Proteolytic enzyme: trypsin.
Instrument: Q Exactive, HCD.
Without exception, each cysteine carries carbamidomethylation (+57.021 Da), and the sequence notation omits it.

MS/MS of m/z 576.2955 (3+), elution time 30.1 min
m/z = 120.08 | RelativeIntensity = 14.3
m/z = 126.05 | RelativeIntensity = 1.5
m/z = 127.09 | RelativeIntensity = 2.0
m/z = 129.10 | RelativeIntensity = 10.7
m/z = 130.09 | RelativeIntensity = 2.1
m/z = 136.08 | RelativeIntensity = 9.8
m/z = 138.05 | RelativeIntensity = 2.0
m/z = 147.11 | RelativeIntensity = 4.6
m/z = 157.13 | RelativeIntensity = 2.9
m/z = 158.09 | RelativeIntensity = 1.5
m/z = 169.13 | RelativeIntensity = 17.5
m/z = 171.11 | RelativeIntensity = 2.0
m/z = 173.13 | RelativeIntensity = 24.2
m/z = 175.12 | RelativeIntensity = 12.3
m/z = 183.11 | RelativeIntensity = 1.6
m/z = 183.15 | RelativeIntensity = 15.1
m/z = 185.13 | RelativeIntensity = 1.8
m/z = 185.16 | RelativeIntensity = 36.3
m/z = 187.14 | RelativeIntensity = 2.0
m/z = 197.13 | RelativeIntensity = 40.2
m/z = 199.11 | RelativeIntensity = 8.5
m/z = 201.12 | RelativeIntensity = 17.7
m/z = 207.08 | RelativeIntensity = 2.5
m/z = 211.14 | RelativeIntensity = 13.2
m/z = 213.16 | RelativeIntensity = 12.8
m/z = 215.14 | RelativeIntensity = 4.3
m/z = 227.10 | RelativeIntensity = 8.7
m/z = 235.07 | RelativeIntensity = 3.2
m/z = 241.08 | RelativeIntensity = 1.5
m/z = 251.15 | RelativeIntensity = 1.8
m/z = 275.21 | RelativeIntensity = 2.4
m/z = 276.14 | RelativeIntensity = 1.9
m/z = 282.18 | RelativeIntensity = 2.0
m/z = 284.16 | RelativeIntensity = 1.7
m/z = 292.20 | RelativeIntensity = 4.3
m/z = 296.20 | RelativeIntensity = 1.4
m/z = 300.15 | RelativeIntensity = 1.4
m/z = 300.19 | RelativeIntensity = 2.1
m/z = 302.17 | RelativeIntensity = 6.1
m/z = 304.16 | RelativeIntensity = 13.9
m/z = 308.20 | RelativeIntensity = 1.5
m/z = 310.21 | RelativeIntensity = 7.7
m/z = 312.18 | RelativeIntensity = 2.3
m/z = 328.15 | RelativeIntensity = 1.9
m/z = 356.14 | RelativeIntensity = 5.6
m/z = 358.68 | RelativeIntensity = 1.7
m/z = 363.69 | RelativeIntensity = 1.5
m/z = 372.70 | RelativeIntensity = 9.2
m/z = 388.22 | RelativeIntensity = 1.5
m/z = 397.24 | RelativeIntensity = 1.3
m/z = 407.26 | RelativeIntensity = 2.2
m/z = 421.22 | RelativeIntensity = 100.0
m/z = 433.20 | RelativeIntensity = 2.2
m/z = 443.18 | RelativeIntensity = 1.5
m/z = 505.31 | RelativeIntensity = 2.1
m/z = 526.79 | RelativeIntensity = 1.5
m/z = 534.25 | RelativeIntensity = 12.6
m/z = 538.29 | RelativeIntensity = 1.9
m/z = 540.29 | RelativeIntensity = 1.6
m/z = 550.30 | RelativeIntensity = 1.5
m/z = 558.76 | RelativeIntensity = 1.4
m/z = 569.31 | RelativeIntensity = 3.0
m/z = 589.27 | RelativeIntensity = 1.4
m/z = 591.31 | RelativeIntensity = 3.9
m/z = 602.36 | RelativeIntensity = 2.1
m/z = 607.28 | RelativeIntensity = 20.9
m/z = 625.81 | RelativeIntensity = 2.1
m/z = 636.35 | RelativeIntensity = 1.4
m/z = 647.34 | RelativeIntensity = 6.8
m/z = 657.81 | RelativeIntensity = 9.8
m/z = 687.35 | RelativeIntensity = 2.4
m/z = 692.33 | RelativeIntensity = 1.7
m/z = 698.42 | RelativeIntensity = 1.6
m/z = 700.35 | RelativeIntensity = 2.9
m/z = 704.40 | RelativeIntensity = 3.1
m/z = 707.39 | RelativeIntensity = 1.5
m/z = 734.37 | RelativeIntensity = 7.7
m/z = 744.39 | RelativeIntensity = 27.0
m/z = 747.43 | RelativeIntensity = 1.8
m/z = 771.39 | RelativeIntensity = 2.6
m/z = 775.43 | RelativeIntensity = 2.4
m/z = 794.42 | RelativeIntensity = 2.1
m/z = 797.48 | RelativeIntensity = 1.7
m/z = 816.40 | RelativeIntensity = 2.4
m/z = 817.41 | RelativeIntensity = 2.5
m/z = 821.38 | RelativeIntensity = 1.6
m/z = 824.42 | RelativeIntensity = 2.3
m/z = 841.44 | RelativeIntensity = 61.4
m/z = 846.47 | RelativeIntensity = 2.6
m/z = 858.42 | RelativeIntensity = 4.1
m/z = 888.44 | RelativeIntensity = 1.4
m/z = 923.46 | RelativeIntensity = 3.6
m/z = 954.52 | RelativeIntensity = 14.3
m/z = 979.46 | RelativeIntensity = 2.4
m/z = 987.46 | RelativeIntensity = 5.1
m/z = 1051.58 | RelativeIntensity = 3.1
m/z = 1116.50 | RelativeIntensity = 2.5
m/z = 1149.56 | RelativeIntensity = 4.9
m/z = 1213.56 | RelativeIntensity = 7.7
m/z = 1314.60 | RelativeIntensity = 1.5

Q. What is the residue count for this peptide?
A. 15 residues in total.

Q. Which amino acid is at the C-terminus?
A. Lysine, i.e. K.

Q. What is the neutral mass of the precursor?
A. 1725.865 Da, the result of (m/z minus 1.00728) times 3.

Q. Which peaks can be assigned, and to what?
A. 147.11 -> y1 +K, 275.21 -> y2 +K, 569.31 -> y4 +FM[Oxidation], 700.35 -> y5 +M, 771.39 -> y6 +A, 858.42 -> y7 +S, 987.46 -> y8 +E, 1116.50 -> y9 +E, 558.76 -> y9^2, 1213.56 -> y10 +P, 607.28 -> y10^2, 1314.60 -> y11 +T, 657.81 -> y11^2, 213.16 -> b2 +VL, 300.19 -> b3 +S, 129.10 -> y1-H2O, 130.09 -> y1-NH3, 505.31 -> y4-CH4SO, 636.35 -> y5-CH4SO, 707.39 -> y6-CH4SO, 794.42 -> y7-CH4SO, 923.46 -> y8-CH4SO, 1149.56 -> y10-CH4SO, 625.81 -> y11-CH4SO^2, 282.18 -> b3-H2O, 185.16 -> a2, 120.08 -> imm. F

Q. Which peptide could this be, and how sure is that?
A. {"VLSITPEESAMFM[Oxidation]KK": "fairly high, 95%"}
Looks chimeric with: VPLPPLTEER (2+, m/z 575.83): 175.12 -> y1, 197.13 -> b2, 304.16 -> y2, 310.21 -> b3, 407.26 -> b4, 433.20 -> y3, 534.25 -> y4, 647.34 -> y5, 744.39 -> y6, 841.44 -> y7, 954.52 -> y8, 1051.58 -> y9